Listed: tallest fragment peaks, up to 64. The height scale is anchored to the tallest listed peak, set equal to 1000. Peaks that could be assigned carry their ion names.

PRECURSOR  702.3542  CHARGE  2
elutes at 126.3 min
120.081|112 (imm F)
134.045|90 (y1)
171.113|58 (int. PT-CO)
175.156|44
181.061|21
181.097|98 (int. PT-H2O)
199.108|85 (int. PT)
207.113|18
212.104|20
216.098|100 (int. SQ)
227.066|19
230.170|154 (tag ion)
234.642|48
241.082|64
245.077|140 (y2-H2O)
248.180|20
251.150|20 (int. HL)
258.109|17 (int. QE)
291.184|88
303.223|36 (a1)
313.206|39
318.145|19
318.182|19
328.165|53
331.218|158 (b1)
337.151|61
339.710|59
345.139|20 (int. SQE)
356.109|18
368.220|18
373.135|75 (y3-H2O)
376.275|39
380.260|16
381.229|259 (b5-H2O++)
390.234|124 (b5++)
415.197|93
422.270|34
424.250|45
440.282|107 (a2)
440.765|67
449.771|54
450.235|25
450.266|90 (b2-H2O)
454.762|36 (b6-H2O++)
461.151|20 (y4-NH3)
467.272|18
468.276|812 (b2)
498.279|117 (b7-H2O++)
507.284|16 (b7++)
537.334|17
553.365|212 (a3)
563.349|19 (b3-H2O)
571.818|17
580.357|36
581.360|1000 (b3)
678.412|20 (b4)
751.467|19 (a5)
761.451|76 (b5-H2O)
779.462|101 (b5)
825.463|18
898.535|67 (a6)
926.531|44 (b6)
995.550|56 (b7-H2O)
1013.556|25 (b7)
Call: (tmt)-THLPTFSQED (confident)
Modified residues: a TMT 6/10/11-plex tag on the N-terminus; Precursor neutral mass: 1402.694 Da; Order taken from the database: Q8-E9

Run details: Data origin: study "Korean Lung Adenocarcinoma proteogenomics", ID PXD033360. The sample derives from Homo sapiens. Conditions of this sample: material: lung tissue; clinical group: never-smoker lung adenocarcinoma without EGFR or ALK alteration; extract: tryptic peptides, high-pH reversed-phase fraction, global proteome; fraction: 9. The digesting enzyme was trypsin. Instrument: Q Exactive (fragmentation by HCD).